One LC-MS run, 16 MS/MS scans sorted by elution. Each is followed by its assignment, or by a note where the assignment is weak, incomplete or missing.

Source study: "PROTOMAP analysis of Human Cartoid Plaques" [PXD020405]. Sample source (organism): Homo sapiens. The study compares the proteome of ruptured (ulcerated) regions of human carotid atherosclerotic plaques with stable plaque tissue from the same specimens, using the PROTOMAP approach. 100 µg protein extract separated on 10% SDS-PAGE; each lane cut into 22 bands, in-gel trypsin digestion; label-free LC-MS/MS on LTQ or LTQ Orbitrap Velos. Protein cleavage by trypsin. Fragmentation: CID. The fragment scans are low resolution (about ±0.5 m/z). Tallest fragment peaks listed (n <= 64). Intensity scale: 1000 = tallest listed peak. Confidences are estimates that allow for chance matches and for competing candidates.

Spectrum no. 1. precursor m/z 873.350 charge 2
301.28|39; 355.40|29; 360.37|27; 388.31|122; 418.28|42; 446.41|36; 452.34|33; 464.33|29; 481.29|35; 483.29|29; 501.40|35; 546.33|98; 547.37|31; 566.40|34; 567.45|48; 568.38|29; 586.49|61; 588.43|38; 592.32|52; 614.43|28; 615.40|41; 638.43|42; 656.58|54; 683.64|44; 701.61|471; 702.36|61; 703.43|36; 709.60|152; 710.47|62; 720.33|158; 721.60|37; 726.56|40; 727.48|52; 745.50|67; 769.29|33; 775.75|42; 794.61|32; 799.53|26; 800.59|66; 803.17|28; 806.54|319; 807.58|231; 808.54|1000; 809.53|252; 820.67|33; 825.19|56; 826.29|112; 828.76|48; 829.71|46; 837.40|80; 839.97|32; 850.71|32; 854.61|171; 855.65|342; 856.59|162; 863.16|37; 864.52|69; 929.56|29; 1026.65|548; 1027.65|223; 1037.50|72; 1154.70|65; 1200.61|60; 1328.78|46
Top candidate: C(cam)EQC(pam)QPGYYGDAQR [40%]
Peak annotations:
y5: 546.33
y6 +Y: 709.60
y8 +GY: 929.56
y9 +P: 1026.65
y10 +Q: 1154.70
y11 +C(pam): 1328.78
b3 +C(cam)EQ: 418.28
b4 +C(pam): 592.32
b5 +Q: 720.33
b8 +PGY: 1037.50
b9 +Y: 1200.61
y7-18: 854.61
b6-18: 799.53
parent-18^2+: 864.52
y5 isotope: 547.37
y6 isotope: 710.47
y9 isotope: 1027.65

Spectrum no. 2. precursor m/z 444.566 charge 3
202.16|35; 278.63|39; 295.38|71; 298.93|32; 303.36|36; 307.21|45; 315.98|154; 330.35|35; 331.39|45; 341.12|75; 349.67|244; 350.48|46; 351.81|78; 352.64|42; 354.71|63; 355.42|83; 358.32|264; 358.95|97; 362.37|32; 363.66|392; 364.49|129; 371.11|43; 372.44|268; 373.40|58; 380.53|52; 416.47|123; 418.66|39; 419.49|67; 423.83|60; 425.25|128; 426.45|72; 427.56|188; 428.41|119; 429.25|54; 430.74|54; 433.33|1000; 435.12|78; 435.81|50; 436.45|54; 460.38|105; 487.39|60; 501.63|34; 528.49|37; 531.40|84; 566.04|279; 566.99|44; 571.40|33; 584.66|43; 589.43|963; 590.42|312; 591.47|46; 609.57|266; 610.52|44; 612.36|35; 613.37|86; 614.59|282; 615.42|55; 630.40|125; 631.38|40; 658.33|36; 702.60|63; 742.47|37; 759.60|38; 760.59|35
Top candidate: NSKN(deam)QGIEEALK [70%]; or NSKNQ(deam)GIEEALK [30%]
Same sequence; the site is what is uncertain.
Protein: Vinculin (VCL, P18206)
Peak annotations (best match):
y3 +ALK: 331.39
y4 +E: 460.38
y5 +E: 589.43
y6 +I: 702.60
y7 +G: 759.60
y10^2+ +KN(deam)Q: 566.04
y11^2+ +S: 609.57
b2 +NS: 202.16
b3 +K: 330.35
b6 +N(deam)QG: 630.40
b6^2+: 315.98
b7^2+ +I: 372.44
b7-18^2+ or b7-17^2+: 363.66
y5 isotope: 590.42
b6 isotope: 631.38

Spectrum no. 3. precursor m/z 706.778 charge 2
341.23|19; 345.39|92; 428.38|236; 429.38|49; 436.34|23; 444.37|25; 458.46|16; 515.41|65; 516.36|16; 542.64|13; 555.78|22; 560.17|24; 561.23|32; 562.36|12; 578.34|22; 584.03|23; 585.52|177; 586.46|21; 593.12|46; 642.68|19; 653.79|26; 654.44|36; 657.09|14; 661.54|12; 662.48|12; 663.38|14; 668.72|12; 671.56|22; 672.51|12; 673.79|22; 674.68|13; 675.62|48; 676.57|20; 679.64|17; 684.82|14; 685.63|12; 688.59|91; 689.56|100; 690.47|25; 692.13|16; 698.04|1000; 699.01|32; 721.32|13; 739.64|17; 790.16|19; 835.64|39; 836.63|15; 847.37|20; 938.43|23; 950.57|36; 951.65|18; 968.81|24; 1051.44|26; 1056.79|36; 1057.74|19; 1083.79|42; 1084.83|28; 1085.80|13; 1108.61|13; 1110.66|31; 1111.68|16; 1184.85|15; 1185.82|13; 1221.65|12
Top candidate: QC(pam)C(cam)DC(cam)C(cam)GLGLR [90%]
Monoisotopic mass: 1411.5465 Da
Protein: Fibulin-2 (FBLN2, P98095)
Order not shown by the fragments: Q1-C2, G7-L8, G9-R11
Peak annotations:
y3 +GLR: 345.39
y5 +GL: 515.41
y6 +C(cam): 675.62
y7 +C(cam): 835.64
y8 +D: 950.57
y9 +C(cam): 1110.66
b4: 578.34
b4-17: 561.23
b7-17: 938.43
b8-17: 1051.44
parent-18^2+: 698.04
y5 isotope: 516.36
b4-17 isotope: 562.36
y6 isotope: 676.57
y7 isotope: 836.63
y8 isotope: 951.65
y9 isotope: 1111.68

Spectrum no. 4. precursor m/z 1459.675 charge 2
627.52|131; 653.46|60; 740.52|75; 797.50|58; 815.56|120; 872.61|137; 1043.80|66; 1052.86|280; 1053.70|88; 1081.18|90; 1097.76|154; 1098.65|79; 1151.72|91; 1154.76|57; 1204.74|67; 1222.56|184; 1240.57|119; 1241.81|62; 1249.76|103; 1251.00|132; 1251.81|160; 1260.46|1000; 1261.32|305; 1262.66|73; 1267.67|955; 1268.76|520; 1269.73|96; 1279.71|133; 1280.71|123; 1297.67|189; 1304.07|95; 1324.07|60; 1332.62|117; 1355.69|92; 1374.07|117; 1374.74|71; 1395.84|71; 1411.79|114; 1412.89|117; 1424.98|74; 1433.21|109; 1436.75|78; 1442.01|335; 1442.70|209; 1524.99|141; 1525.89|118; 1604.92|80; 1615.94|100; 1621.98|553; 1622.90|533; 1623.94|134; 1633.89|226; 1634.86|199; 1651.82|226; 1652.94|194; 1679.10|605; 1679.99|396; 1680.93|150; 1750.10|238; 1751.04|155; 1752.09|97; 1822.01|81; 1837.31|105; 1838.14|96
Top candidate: GPTGSP(ox)GTSGPP(ox)GSAGPP(ox)GSP(ox)GPQGSTGPQGIR [55%]; or GP(ox)TGSPGTSGPP(ox)GSAGPP(ox)GSP(ox)GPQGSTGPQGIR [15%]
Same sequence; the site is what is uncertain.
Peak annotations (best match):
y6: 627.52
y9 +GST: 872.61
y11 +PQ: 1097.76
y12 +G: 1154.76
y13 +P(ox): 1267.67
y15 +GS: 1411.79
y16 +P(ox): 1524.99
y17 +P: 1621.98
y18 +G: 1679.10
y19 +A: 1750.10
y23^2+: 1052.86
y24^2+ +G: 1081.18
y28^2+: 1260.46
y29^2+ +S: 1304.07
b15: 1240.57
b16 +G: 1297.67
b20: 1651.82
b22 +P(ox)G: 1822.01
y13-18: 1249.76
y17-17: 1604.92
y23-18^2+: 1043.80
b8-18: 653.46
b9-18: 740.52
b14-18: 1151.72
b15-18: 1222.56
b16-18: 1279.71
b20-18: 1633.89
b10 or y8: 815.56
y11 isotope: 1098.65
y13 isotope: 1268.76
b16-18 isotope: 1280.71
y15 isotope: 1412.89
y16 isotope: 1525.89
y17 isotope: 1622.90
b20-18 isotope: 1634.86
b20 isotope: 1652.94
y18 isotope: 1679.99
y19 isotope: 1751.04

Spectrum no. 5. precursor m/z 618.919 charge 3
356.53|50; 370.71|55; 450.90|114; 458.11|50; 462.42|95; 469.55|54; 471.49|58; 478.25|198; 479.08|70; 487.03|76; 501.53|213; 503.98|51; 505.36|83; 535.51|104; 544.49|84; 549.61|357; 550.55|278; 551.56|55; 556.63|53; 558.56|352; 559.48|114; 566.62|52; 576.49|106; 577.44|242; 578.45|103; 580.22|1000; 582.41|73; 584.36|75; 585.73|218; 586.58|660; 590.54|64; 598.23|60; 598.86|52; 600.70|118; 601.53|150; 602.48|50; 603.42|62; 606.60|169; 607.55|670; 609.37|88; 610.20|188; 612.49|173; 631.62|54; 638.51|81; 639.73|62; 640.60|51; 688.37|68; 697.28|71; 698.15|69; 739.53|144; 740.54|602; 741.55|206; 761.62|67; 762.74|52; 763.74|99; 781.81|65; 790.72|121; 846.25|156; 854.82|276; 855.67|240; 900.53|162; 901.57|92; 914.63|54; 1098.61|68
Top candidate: KESC(pam)GYDTC(cam)YDWEK [60%]
Peak annotations:
y3 +WEK: 462.42
y4 +D: 577.44
y5 +Y: 740.54
y6 +C(cam): 900.53
y6^2+: 450.90
y7^2+ +T: 501.53
b5: 576.49
b6 +Y: 739.53
b8^2+ +DT: 478.25
b9^2+ +C(cam): 558.56
b9-18^2+: 549.61
b12^2+ or y12-18^2+: 790.72
y4 isotope: 578.45
y5 isotope: 741.55
y6 isotope: 901.57

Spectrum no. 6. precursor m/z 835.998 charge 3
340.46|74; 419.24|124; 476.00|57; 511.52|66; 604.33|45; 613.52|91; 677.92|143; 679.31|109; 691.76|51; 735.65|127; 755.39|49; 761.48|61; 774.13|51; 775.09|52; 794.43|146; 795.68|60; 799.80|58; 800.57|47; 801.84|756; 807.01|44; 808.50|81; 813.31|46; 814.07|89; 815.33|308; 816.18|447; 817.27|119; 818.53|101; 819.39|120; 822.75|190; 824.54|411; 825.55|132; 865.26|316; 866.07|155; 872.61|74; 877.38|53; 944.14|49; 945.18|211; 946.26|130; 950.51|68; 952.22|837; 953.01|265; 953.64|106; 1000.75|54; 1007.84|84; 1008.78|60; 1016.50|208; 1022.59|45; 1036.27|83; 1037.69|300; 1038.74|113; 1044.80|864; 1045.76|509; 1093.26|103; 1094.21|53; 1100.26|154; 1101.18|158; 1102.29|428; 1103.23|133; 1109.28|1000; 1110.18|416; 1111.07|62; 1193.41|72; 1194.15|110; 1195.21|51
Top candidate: C(cam)EEGQC(pam)VC(cam)DEGFAGVDC(cam)SEKR [90%]
Monoisotopic mass: 2504.9665 Da
Protein: Tenascin (TNC, P24821)
Order not shown by the fragments: C1-E2, G4-Q5, D9-E10, G11-F12, G14-V15, C17-E19, K20-R21
Peak annotations:
y5: 679.31
y6 +D: 794.43
y8 +GV: 950.51
y9^2+ +A: 511.52
y11^2+ +GF: 613.52
y13^2+ +DE: 735.65
y14^2+ +C(cam): 815.33
y15^2+ +V: 865.26
y16^2+ +C(pam): 952.22
y18^2+ +GQ: 1044.80
y19^2+ +E: 1109.28
b3 +C(cam)EE: 419.24
b7: 877.38
b19^2+: 1102.29
y12^2+ or y17^3+: 677.92

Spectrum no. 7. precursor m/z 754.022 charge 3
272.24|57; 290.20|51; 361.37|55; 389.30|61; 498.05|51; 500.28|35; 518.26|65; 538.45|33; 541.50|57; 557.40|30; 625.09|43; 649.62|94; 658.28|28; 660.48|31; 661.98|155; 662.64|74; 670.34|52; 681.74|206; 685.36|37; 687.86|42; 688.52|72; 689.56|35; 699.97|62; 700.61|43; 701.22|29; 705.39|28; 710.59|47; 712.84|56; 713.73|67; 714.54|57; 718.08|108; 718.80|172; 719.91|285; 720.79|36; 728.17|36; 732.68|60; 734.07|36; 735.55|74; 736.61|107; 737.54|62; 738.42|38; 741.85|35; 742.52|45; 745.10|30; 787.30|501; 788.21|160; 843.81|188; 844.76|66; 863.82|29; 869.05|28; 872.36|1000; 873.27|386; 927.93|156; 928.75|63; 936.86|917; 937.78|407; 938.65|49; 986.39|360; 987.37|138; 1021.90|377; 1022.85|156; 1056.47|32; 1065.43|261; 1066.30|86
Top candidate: MSAVEGIC(pam)TSESPVIDHQGTK [70%]
Peak annotations:
y6: 685.36
y10^2+: 541.50
y12^2+ +SE: 649.62
y13^2+ +T: 699.97
y14^2+ +C(pam): 787.30
y15^2+ +I: 843.81
y16^2+ +G: 872.36
y17^2+ +E: 936.86
y18^2+ +V: 986.39
y19^2+ +A: 1021.90
y20^2+ +S: 1065.43
b3 +MSA: 290.20
b4 +V: 389.30
b5 +E: 518.26
b7 +GI: 688.52
b5-18: 500.28
b7-18: 670.34
y17-17^2+ or y17-18^2+: 927.93
b7 isotope: 689.56

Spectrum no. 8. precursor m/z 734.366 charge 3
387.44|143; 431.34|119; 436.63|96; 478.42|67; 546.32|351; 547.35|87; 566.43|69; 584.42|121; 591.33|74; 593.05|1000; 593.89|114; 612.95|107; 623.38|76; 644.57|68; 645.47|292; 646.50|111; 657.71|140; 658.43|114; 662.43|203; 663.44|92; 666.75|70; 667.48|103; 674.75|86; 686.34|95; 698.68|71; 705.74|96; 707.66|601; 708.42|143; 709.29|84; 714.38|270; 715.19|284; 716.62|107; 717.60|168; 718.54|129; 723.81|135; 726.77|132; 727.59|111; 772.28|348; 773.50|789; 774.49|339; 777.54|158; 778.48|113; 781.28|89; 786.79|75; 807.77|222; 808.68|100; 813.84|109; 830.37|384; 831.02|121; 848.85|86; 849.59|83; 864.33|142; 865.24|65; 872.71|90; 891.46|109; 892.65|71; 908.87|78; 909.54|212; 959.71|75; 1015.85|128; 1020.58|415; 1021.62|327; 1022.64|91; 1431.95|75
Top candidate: GEPGPAGPQGAPGPAGEEGKR(cit)GAR [15%]; or EEQKGLSSPLAGEGRAGGNSEK [15%]
The evidence is split between these peptides.
Peak annotations (best match):
y6: 645.47
y12^2+: 593.05
y17^3+: 546.32
y21^2+: 959.71
b7: 566.43
b17^2+: 714.38
b19^2+ +EG: 807.77
y12-18^2+: 584.42
b9-18: 773.50
b10-18: 830.37
a11: 891.46
y6 isotope: 646.50

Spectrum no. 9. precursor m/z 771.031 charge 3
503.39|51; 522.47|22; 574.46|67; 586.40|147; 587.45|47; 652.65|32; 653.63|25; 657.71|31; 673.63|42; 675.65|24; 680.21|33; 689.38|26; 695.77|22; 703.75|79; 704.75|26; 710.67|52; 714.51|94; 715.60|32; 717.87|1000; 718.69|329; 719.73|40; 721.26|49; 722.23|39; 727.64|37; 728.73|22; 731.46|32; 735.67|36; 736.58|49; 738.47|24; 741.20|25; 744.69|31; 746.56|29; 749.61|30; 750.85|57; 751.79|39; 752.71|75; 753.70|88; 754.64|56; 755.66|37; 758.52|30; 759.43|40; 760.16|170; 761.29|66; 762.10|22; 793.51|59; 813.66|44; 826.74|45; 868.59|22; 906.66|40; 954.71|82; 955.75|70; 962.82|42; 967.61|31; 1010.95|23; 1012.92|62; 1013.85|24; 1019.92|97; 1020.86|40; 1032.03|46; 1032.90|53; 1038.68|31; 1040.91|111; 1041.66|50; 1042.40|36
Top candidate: C(cam)LNNQQLHFLHIGSC(pam)QDGR [45%]
Peak annotations:
y17^2+: 1019.92
y18^3+ +L: 717.87
b12^2+: 760.16
b17^2+: 1040.91

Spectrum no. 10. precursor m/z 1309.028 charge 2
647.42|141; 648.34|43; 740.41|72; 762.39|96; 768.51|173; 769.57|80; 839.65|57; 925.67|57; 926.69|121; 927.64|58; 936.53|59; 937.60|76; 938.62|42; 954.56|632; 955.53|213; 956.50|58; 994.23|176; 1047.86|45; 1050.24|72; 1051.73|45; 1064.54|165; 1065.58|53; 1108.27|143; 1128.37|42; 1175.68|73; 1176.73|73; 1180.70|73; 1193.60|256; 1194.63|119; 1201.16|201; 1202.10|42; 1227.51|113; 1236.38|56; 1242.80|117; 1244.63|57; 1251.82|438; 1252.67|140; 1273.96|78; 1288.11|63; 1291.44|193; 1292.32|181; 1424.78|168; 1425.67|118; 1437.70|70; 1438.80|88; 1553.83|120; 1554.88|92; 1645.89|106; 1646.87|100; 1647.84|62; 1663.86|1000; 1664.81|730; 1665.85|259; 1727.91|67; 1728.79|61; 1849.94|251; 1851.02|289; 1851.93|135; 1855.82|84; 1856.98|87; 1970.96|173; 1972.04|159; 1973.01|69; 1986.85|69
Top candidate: DTWVEHWPEEDEC(pam)QDEENQK [90%]
Monoisotopic mass: 2616.0347 Da
Protein: Complement C3 (C3, P01024)
Order not shown by the fragments: V4-E5, E10-D11, E16-K20
Peak annotations:
y5: 647.42
y6 +D: 762.39
y8 +C(pam)Q: 1064.54
y9 +E: 1193.60
y11 +ED: 1437.70
y13 +PE: 1663.86
y14 +W: 1849.94
y14^2+: 925.67
y15 +H: 1986.85
y15^2+: 994.23
y17^2+ +VE: 1108.27
y18^2+ +W: 1201.16
y19^2+ +T: 1251.82
b6: 768.51
b7 +W: 954.56
b8 +P: 1051.73
b9 +E: 1180.70
b11 +ED: 1424.78
b12 +E: 1553.83
b13 +C(pam): 1727.91
b14 +Q: 1855.82
b15 +D: 1970.96
y9-18: 1175.68
y9-17: 1176.73
y13-18: 1645.89
y19-18^2+: 1242.80
b7-18: 936.53
b7-17: 937.60
a6: 740.41
y5 isotope: 648.34
b6 isotope: 769.57
b7-17 isotope: 938.62
b7 isotope: 955.53
y8 isotope: 1065.58
y9 isotope: 1194.63
b11 isotope: 1425.67
b12 isotope: 1554.88
y13-18 isotope: 1646.87
y13 isotope: 1664.81
b13 isotope: 1728.79
y14 isotope: 1851.02
b14 isotope: 1856.98
b15 isotope: 1972.04

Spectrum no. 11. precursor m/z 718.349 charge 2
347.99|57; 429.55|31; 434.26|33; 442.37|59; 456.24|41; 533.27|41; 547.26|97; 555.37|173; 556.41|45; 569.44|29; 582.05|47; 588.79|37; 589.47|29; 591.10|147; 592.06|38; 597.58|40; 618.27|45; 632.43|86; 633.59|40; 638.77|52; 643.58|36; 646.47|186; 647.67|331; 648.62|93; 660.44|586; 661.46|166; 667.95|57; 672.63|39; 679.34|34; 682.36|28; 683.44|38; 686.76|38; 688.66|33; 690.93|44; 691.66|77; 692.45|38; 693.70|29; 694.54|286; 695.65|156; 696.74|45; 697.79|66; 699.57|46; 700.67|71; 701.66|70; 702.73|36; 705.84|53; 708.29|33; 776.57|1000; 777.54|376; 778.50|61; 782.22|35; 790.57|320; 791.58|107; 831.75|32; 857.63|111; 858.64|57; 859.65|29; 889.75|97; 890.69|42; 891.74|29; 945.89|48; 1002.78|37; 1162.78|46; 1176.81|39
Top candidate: C(pam)VC(cam)LLPPQC(cam)FK [55%]
Peak annotations:
y5: 679.34
y6 +P: 776.57
y7 +L: 889.75
y8 +L: 1002.78
y9 +C(cam): 1162.78
b3 +C(pam)VC(cam): 434.26
b4 +L: 547.26
b5 +L: 660.44
a5: 632.43
b5 isotope: 661.46
y6 isotope: 777.54
y7 isotope: 890.69

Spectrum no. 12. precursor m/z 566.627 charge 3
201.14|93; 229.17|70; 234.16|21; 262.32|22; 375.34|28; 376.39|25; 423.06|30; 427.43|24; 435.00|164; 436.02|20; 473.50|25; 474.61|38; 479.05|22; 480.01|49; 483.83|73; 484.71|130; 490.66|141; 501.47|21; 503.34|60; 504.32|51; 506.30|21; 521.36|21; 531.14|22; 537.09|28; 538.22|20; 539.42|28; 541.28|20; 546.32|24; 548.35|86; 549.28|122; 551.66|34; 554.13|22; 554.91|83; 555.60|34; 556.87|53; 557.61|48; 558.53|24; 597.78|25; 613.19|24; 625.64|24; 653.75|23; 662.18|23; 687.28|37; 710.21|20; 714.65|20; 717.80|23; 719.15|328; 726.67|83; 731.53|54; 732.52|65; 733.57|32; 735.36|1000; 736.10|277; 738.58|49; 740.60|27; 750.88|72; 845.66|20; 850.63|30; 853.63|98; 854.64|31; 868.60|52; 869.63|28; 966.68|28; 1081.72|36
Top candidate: DLPPDTTLLDLQNN(deam)K [50%]; or DLPPDTTLLDLQN(deam)NK [30%]; or DLPPDTTLLDLQ(deam)NNK [20%]
Same sequence; the site is what is uncertain.
Protein: Decorin (DCN, P07585)
Peak annotations (best match):
y2 +N(deam)K: 262.32
y6: 732.52
y7 +L: 845.66
y8^2+ +L: 480.01
y13^2+: 735.36
b2 +DL: 229.17
b7: 740.60
b8 +L: 853.63
b9 +L: 966.68
b10 +D: 1081.72
b13^2+ +LQN: 719.15
y13-18^2+: 726.67
a2: 201.14
y6 isotope: 733.57
b8 isotope: 854.64

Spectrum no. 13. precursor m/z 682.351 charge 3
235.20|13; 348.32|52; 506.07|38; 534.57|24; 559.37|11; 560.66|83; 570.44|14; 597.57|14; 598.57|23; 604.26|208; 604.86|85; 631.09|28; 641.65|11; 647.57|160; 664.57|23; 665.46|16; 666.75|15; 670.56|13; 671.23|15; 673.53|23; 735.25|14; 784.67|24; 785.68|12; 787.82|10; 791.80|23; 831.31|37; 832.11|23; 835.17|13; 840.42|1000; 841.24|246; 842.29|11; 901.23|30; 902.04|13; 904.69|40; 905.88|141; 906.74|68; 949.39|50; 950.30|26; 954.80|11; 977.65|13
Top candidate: none found

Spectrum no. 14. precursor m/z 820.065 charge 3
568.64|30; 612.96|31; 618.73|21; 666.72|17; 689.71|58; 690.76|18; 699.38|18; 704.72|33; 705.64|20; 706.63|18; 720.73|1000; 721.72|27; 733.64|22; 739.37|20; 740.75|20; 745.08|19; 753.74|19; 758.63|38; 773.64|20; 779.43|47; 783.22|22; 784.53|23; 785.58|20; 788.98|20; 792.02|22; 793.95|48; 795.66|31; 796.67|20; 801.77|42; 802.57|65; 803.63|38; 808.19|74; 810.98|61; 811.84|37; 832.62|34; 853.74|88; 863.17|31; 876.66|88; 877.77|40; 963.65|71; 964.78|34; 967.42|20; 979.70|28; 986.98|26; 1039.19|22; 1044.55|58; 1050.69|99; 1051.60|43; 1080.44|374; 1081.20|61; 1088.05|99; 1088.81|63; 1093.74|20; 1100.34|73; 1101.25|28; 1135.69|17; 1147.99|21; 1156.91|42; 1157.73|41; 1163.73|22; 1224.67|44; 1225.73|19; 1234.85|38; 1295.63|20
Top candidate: VKFDDGAVFLAAC(pam)SSGDTDEVLK [70%]
Peak annotations:
y8: 876.66
y9 +S: 963.65
y10 +S: 1050.69
y11 +C(pam): 1224.67
y11^2+: 612.96
b7: 733.64
b8 +V: 832.62
b9 +F: 979.70
b11 +LA: 1163.73
b12 +A: 1234.85
b15^2+ +C(pam)SS: 792.02
b21^2+: 1100.34
y7-17: 802.57
y7-17 isotope: 803.63
y8 isotope: 877.77
y9 isotope: 964.78
y10 isotope: 1051.60
y11 isotope: 1225.73

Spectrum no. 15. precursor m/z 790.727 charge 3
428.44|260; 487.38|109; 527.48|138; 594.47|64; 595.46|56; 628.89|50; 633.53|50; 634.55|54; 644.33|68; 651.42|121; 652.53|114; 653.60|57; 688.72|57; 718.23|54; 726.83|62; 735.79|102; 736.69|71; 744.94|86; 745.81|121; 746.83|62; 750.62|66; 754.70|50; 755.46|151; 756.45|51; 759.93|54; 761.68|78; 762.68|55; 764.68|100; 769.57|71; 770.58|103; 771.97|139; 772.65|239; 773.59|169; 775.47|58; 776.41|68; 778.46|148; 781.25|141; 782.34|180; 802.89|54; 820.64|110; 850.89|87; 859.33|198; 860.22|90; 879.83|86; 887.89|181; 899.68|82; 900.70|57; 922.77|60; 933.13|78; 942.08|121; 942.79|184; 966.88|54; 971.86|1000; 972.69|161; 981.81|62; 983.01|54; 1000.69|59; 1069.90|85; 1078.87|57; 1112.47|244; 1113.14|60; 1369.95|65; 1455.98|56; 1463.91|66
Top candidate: NVC(cam)LPPEM(ox)EVALTEDQVPALK isolated at M+1 [45%]; or N(deam)VC(cam)LPPEM(ox)EVALTEDQVPALK [20%]; or NVC(cam)LPPEM(ox)EVALTEDQ(deam)VPALK [5%]
Peak annotations (best match):
y4: 428.44
y5 +V: 527.48
y7 +DQ: 770.58
y8 +E: 899.68
y9 +T: 1000.69
y17^2+: 942.08
y19^2+ +C(cam)L: 1078.87
b4: 487.38
b11^2+: 628.89
b12 +L: 1369.95
b13^2+ +T: 735.79
b17^2+: 971.86
b20^2+ +PAL: 1112.47
y17-18^2+: 933.13
y8 isotope: 900.70

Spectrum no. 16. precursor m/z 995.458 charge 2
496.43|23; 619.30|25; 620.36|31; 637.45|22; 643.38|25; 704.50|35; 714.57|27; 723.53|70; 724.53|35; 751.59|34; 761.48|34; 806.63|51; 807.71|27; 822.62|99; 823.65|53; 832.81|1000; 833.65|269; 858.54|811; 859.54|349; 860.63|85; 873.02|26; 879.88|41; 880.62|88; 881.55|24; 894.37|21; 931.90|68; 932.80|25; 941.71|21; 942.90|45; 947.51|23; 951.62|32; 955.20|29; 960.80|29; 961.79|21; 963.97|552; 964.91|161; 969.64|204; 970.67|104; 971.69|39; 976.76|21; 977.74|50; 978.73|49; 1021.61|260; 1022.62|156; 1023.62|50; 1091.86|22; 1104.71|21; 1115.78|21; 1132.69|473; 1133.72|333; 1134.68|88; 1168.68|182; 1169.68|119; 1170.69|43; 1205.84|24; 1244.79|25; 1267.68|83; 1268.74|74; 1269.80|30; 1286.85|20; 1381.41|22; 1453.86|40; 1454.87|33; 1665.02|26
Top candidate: YYPLGEVFYPGPE(me)C(cam)ER [45%]; or YYPLGEVFYPGPEC(cam)E(me)R [40%]
Same sequence; the site is what is uncertain.
Protein: IgGFc-binding protein (FCGBP, Q9Y6R7)
Peak annotations (best match):
y5: 704.50
y6 +G: 761.48
y7 +P: 858.54
y8 +Y: 1021.61
y9 +F: 1168.68
y10 +V: 1267.68
y12 +GE: 1453.86
y14^2+ +PL: 832.81
b6: 723.53
b7 +V: 822.62
b8 +F: 969.64
b9 +Y: 1132.69
b11 +PG: 1286.85
b8-18: 951.62
a8: 941.71
a9: 1104.71
b6 isotope: 724.53
b7 isotope: 823.65
y7 isotope: 859.54
b8 isotope: 970.67
y8 isotope: 1022.62
b9 isotope: 1133.72
y9 isotope: 1169.68
y12 isotope: 1454.87